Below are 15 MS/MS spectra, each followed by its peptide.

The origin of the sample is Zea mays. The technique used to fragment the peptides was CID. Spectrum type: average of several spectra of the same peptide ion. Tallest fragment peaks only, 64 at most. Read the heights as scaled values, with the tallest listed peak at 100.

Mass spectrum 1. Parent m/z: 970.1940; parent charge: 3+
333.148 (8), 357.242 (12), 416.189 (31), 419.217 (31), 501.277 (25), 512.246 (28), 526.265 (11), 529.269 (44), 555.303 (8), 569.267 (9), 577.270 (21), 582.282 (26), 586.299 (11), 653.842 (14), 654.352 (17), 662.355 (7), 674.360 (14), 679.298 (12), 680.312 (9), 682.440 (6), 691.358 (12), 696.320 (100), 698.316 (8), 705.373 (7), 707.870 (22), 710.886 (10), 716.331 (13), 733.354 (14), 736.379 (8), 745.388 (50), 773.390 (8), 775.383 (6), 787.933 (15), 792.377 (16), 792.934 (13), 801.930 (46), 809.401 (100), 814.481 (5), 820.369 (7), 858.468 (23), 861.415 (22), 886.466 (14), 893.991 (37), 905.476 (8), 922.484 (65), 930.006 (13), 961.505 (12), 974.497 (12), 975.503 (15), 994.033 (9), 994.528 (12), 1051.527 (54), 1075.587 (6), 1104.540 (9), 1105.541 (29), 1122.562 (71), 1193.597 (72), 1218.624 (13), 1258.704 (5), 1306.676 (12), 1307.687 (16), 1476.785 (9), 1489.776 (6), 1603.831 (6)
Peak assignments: y4 419.22; y5 582.28; y6 696.32; y7 809.40; y8 922.48; y9 1051.53; y9 2+ 526.27; y10 1122.56; y11 1193.60; y12 1306.68; y12 2+ 653.84; y14 1476.79; b4 416.19; b5 529.27; b6 586.30; b7 733.35; b8 861.42; b9 974.50; b10 1105.54; b11 1218.62; b14 1489.78; y6-NH3 679.30; y7-NH3 792.38; y10-H2O 1104.54; y17-NH3 2+ 893.99; b5-NH3 512.25; b6-NH3 569.27; b7-NH3 716.33; a5 501.28; a7 705.37; int GFQ 333.15; y12 2+ isotope 654.35; y6-NH3 isotope 680.31; b9 isotope 975.50; y12 isotope 1307.69
Proposed sequence: GMLNIGFQLMITIGILAAELINYGTNK
Probability correct: 99%
Modifications: none
Calculated mass: 2907.5602 Da
Explained intensity: 71%
Stretches of unproven order: G1-N4, T12-I13, G24-K27

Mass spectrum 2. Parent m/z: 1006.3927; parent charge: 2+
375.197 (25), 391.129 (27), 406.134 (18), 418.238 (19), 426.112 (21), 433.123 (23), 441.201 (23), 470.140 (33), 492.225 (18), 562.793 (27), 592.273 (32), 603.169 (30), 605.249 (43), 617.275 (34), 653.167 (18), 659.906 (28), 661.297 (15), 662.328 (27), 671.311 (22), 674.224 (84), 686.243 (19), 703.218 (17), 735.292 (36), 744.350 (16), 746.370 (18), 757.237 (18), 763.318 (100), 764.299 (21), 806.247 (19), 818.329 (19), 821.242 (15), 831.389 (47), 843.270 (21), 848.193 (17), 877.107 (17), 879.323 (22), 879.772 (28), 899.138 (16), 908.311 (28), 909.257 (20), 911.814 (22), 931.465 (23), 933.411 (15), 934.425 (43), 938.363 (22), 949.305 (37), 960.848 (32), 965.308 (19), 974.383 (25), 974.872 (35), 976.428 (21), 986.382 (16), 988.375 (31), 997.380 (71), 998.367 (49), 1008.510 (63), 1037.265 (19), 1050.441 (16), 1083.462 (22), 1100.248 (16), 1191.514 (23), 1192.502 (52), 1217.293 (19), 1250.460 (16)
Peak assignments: y3 375.20; y5 605.25; y7 763.32; y9 933.41; y13 1191.51; b6 674.22; b9 965.31; y17-NH3 2+ 818.33; prec-CH4SO 2+ 974.38; prec-H2O 2+ 997.38; int GEM(ox)G 391.13; prec-CH4SO 2+ isotope 974.87
Proposed sequence: EDDQGEM(ox)GSGGGLSADDAER
Probability correct: 90%
Modifications: oxidation on M7
Calculated mass: 2010.7709 Da
Explained intensity: 27%
Stretches of unproven order: E1-E6, G8-S9, G12-L13, S14-A15, A18-R20

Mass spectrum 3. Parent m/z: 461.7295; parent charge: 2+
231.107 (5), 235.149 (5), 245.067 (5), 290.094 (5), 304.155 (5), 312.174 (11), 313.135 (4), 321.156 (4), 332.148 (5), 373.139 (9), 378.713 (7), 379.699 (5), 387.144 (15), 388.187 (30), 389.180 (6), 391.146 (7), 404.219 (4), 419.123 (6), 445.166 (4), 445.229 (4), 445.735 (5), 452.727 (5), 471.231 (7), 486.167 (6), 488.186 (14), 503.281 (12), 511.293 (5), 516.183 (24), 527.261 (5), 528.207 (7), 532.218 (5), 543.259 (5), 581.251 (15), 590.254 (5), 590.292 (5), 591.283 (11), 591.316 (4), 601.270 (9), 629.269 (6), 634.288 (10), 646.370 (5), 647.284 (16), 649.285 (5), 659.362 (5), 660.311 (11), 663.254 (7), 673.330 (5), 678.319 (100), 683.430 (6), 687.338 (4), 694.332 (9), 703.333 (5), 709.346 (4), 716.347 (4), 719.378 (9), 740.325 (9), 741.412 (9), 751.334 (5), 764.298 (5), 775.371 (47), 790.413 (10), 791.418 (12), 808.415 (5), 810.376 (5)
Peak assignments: y5 591.28; y6 678.32; y7 775.37; y7 2+ 388.19; b3 332.15; b6 663.25; y6-H2O 660.31; a3 304.16; prec-H2O 2+ 452.73; int SSD 290.09; int PSSD 387.14; int PSSDE 516.18; int PSSDEL 629.27
Proposed sequence: FPSSDELK
Probability correct: 98%
Modifications: none
Calculated mass: 921.4444 Da
Explained intensity: 44%
Stretches of unproven order: S4-E6, L7-K8

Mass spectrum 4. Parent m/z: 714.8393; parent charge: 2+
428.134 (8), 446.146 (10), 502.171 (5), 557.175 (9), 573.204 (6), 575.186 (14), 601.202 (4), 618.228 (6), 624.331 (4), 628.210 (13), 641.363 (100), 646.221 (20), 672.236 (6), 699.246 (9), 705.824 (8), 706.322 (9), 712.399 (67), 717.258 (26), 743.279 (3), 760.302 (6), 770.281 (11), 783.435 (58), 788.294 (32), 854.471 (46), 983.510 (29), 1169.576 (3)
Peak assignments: y5 641.36; y6 712.40; y7 783.44; y8 854.47; y9 983.51; y11 1169.58; b5 446.15; b6 575.19; b7 646.22; b8 717.26; b9 788.29; y5-NH3 624.33; b5-H2O 428.13; b6-H2O 557.18; b7-H2O 628.21; b8-H2O 699.25; b9-H2O 770.28; a7 618.23; a9 760.30; prec-H2O 2+ 705.82; prec-NH3 2+ 706.32
Proposed sequence: GSDGEEAAAPQQIR
Probability correct: 90%
Modifications: none
Calculated mass: 1427.6641 Da
Explained intensity: 95%
Stretches of unproven order: G1-D3, G4-E5, P10-R14

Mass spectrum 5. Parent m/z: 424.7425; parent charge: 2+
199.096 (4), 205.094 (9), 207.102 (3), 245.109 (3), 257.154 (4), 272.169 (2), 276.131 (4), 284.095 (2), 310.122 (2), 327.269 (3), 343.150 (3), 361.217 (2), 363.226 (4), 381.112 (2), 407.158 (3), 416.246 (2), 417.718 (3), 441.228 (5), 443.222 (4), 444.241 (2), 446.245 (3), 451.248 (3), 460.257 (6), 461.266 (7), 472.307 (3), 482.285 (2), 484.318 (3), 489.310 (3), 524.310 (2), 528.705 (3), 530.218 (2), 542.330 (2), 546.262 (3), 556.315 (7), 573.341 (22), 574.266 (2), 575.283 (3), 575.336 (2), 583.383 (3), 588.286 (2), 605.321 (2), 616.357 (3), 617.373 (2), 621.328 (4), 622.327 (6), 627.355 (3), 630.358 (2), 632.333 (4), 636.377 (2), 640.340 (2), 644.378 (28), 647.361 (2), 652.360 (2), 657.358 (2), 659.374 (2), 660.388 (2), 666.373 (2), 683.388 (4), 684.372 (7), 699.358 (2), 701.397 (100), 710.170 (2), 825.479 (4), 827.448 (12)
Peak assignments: y3 460.26; y4 573.34; y5 644.38; y6 701.40; b2 205.09; b3 276.13; b5 575.28; y2-NH3 257.15; y4-NH3 556.32; y5-NH3 627.36; y6-NH3 684.37
Proposed sequence: FGALWVR
Probability correct: 99%
Modifications: none
Calculated mass: 847.4705 Da
Explained intensity: 55%
Stretches of unproven order: V6-R7

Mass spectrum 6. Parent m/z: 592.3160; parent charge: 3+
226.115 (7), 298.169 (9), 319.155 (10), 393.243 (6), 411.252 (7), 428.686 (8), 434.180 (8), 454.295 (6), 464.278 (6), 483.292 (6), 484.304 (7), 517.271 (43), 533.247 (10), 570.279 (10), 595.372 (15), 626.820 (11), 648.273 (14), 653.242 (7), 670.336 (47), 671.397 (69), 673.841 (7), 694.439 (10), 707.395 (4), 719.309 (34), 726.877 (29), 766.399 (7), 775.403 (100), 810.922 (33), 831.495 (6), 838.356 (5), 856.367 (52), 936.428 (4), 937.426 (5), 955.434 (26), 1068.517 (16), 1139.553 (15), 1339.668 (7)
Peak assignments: y3 319.16; y4 434.18; y5 533.25; y6 648.27; y7 719.31; y8 856.37; y8 2+ 428.69; y9 955.43; y10 1068.52; y11 1139.55; y11 2+ 570.28; y12 2+ 626.82; y13 1339.67; y13 2+ 670.34; y14 2+ 726.88; y15 2+ 775.40; y15 3+ 517.27; y16 2+ 810.92; b3 226.12; b8 707.40; y8-H2O 838.36; y9-H2O 937.43; y15-H2O 2+ 766.40; int PLS 298.17; int PLSL 411.25; int PLSLAL 595.37
Proposed sequence: GPAPLSLALVHADVDDGK
Probability correct: 99%
Modifications: none
Calculated mass: 1773.9261 Da
Explained intensity: 80%
Stretches of unproven order: G1-P2, D16-K18

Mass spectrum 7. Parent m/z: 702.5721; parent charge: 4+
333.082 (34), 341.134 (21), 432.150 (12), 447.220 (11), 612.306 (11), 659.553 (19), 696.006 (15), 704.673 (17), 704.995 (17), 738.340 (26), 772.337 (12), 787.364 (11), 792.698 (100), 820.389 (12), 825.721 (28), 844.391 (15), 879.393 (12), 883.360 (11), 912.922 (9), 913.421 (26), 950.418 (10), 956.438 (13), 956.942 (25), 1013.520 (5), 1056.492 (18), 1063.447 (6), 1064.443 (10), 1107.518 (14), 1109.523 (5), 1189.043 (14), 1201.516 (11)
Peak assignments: y5 612.31; y6 772.34; y8 1063.45; y13 2+ 844.39; y14 2+ 912.92; y15 2+ 956.44; y17 2+ 1056.49; y17 3+ 704.67; y18 3+ 738.34; y19 3+ 792.70; y20 3+ 825.72; y21 4+ 659.55; b3 333.08; b4 432.15; y7-NH3 883.36; y17 3+ isotope 705.00; y15 2+ isotope 956.94
Proposed sequence: GDC(cam)VYTTVSHFNIIHYQC(cam)HQEAK
Probability correct: 90%
Modifications: carbamidomethylation on C3 and carbamidomethylation on C18
Calculated mass: 2806.2592 Da
Explained intensity: 68%
Stretches of unproven order: G1-D2, T7-V8, F11-H15, Y16-Q17, H19-K23

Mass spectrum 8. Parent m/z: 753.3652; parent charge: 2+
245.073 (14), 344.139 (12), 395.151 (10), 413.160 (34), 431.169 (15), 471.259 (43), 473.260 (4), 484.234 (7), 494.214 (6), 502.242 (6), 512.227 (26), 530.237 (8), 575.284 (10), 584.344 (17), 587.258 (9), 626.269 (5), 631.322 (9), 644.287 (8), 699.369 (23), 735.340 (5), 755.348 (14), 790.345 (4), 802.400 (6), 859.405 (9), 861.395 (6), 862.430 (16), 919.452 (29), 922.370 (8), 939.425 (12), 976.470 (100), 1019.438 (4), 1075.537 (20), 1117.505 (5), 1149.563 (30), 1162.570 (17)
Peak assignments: y5 471.26; y6 584.34; y7 699.37; y8 862.43; y9 919.45; y10 976.47; y11 1075.54; y12 1162.57; y13 2+ 631.32; b2 245.07; b3 344.14; b4 431.17; b5 530.24; b6 587.26; b9 922.37; b4-H2O 413.16; b5-H2O 512.23; b7-H2O 626.27; a5 502.24
Proposed sequence: EDVSVGGYDIPAGAR
Probability correct: 99%
Modifications: none
Calculated mass: 1504.7158 Da
Explained intensity: 75%
Stretches of unproven order: E1-D2, P11-R15

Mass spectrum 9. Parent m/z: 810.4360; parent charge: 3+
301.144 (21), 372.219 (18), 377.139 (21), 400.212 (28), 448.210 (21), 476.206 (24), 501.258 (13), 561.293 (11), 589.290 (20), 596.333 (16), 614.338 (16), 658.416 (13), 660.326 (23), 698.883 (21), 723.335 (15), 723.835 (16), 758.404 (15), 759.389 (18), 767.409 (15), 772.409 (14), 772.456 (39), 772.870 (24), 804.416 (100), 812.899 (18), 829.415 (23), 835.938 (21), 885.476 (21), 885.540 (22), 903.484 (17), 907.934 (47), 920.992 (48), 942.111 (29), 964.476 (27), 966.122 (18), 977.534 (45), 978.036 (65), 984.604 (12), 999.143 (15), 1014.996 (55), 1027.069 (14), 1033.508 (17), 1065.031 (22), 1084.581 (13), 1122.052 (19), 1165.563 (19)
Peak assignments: y6 658.42; y7 772.46; y8 885.54; y9 984.60; y13 2+ 698.88; y14 2+ 767.41; y15 2+ 835.94; y16 2+ 885.48; y17 2+ 920.99; y18 2+ 977.53; y19 2+ 1027.07; y20 2+ 1084.58; y21 3+ 772.41; b4 377.14; b5 476.21; b6 589.29; b7 660.33; b8 759.39; b10 1033.51; b14 2+ 723.34; b15 2+ 772.87; b16 2+ 829.42; y14-H2O 2+ 758.40; a5 448.21; a6 561.29; prec-H2O 3+ 804.42; int NSV 301.14; b14 2+ isotope 723.84; y18 2+ isotope 978.04
Proposed sequence: GGFDVLAVHHPEGEVINSVIIAR
Probability correct: 99%
Modifications: none
Calculated mass: 2428.2863 Da
Explained intensity: 66%
Stretches of unproven order: P11-E14, S18-R23

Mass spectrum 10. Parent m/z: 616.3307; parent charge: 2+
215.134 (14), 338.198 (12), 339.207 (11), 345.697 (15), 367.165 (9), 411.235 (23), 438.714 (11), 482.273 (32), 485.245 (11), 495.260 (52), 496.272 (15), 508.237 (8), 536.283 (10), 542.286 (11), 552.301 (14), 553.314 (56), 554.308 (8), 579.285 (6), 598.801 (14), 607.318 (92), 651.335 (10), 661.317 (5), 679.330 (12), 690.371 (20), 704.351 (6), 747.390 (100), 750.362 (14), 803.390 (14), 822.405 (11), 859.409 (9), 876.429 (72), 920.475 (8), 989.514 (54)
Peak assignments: y3 411.24; y4 482.27; y5 553.31; y6 690.37; y6 2+ 345.70; y7 747.39; y8 876.43; y8 2+ 438.71; y9 989.51; y9 2+ 495.26; b4 485.25; b5 542.29; b6 679.33; b7 750.36; b9 920.48; y5-NH3 536.28; y8-NH3 859.41; b3-H2O 338.20; b6-H2O 661.32; b8-H2O 803.39; a2 215.13; a6 651.34; prec-H2O 2+ 607.32; y5 isotope 554.31
Proposed sequence: EIIEGHAAVHR
Probability correct: 99%
Modifications: none
Calculated mass: 1230.6469 Da
Explained intensity: 87%
Stretches of unproven order: E1-I2, H10-R11

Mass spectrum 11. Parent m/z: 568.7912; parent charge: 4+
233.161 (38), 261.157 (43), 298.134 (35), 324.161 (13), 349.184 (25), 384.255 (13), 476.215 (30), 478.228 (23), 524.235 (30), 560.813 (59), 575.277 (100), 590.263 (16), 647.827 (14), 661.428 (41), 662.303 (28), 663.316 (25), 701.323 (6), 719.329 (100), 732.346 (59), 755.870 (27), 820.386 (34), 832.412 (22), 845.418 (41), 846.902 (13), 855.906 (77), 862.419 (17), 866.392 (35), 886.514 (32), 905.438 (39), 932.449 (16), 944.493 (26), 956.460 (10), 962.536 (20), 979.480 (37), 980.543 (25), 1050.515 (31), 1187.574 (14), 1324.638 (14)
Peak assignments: y3 349.18; y4 478.23; y5 575.28; y6 662.30; y7 719.33; y8 866.39; y9 979.48; y10 1050.52; y11 1187.57; y12 1324.64; y14 2+ 755.87; y15 2+ 820.39; y16 2+ 855.91; y17 2+ 905.44; b2 261.16; y7-H2O 701.32; y16-H2O 2+ 846.90; a2 233.16; int PEA 298.13; int SVH 324.16
Proposed sequence: FLTTVAESVHHALFGSPEAMK
Probability correct: 99%
Modifications: none
Calculated mass: 2271.1358 Da
Explained intensity: 60%
Stretches of unproven order: F1-L2, S8-V9, A19-K21

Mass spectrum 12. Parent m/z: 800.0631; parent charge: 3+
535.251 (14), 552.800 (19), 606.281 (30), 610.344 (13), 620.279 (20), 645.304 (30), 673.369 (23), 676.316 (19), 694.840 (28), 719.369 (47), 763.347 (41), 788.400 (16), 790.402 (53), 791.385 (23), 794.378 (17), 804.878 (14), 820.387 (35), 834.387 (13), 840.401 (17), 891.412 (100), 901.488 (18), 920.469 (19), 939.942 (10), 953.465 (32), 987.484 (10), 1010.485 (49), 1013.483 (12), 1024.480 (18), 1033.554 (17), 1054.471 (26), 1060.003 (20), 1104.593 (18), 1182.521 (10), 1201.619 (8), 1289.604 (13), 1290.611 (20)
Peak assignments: y4 535.25; y5 606.28; y6 719.37; y7 790.40; y8 953.47; y9 1010.49; b6 788.40; b7 901.49; b11 1289.60; b11 2+ 645.30; b12 2+ 694.84; b14 2+ 804.88; b15 2+ 840.40; prec-NH3 3+ 794.38; b11 isotope 1290.61
Proposed sequence: FVIHYQISDADVGYALAC(cam)VEK
Probability correct: 90%
Modifications: carbamidomethylation on C18
Calculated mass: 2397.1675 Da
Explained intensity: 46%
Stretches of unproven order: F1-Q6, S8-D11, C18-K21

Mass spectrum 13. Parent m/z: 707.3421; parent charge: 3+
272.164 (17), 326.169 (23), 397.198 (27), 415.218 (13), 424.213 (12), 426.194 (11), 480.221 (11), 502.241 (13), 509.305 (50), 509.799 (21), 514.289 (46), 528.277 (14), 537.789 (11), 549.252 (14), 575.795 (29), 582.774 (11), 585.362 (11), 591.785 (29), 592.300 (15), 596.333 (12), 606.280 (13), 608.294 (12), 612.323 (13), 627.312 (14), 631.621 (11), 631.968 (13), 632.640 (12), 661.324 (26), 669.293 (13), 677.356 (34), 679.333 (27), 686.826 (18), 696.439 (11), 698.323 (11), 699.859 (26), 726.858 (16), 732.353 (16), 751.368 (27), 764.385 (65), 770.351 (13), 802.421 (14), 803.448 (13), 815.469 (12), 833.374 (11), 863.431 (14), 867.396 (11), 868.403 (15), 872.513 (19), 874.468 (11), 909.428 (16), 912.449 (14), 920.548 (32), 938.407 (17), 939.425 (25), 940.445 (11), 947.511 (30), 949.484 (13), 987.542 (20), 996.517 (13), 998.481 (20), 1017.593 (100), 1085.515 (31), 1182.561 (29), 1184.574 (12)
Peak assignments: y2 272.16; y4 514.29; y5 677.36; y6 764.39; y8 998.48; y9 1085.52; y10 1182.56; y10 2+ 591.79; y11 2+ 627.31; b7 669.29; b9 867.40; b10 938.41; y10-H2O 2+ 582.77; y17-NH3 2+ 909.43
Proposed sequence: GMPPQASPTAPSSFSYLEPR
Probability correct: 90%
Modifications: none
Calculated mass: 2119.0044 Da
Explained intensity: 28%
Stretches of unproven order: G1-S7, P8-T9, S13-F14, L17-E18, P19-R20

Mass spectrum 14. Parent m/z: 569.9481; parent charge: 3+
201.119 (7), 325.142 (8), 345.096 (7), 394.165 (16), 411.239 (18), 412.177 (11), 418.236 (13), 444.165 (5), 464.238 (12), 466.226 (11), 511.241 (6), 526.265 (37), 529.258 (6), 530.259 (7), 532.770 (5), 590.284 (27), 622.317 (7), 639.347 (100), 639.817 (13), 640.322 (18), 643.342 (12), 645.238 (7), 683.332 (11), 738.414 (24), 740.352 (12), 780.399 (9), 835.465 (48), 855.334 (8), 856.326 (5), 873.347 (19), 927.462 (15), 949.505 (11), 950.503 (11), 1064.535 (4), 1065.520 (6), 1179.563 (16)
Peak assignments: y3 411.24; y4 526.27; y5 639.35; y6 738.41; y7 835.47; y7 2+ 418.24; y8 949.51; y9 1064.54; y9 2+ 532.77; y10 1179.56; y10 2+ 590.28; y11 2+ 639.82; y12 2+ 683.33; y13 2+ 740.35; b5 529.26; b8 873.35; y5-NH3 622.32; b3-H2O 325.14; b4-H2O 412.18; b5-H2O 511.24; b8-H2O 855.33; b8-NH3 856.33; a2 201.12; int N(deam)DN 345.10; int VN(deam)DN 444.17; y11 2+ isotope 640.32; y8 isotope 950.50
Proposed sequence: EVNSVN(deam)DNPVIDVHR
Probability correct: 90%
Alternatives: EVNSVNDN(deam)PVIDVHR, probability 10%
Modifications: deamidation on N6
Calculated mass: 1706.8224 Da
Explained intensity: 83%
Stretches of unproven order: E1-V2, V13-R15

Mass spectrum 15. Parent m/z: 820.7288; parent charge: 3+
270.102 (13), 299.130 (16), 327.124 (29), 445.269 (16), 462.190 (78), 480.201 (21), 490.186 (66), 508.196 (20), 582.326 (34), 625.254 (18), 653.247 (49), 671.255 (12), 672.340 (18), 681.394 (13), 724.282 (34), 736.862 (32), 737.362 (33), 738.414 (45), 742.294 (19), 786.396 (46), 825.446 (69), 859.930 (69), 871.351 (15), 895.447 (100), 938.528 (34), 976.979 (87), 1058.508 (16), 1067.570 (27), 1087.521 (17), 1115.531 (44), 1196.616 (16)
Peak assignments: y4 445.27; y5 582.33; y6 681.39; y7 738.41; y8 825.45; y9 938.53; y10 1067.57; y11 1196.62; y12 2+ 672.34; y13 2+ 736.86; y14 2+ 786.40; y15 2+ 859.93; y16 2+ 895.45; y17 2+ 976.98; y18 2+ 1058.51; y20 2+ 1115.53; b5 508.20; b6 671.26; b7 742.29; b3-H2O 270.10; b4-H2O 327.12; b5-H2O 490.19; b6-H2O 653.25; b7-H2O 724.28; b8-H2O 871.35; a5 480.20; y13 2+ isotope 737.36
Proposed sequence: ETGGYYAFVEFEELSGVHNALK
Probability correct: 99%
Modifications: none
Calculated mass: 2459.1645 Da
Explained intensity: 88%
Stretches of unproven order: E1-T2, N19-K22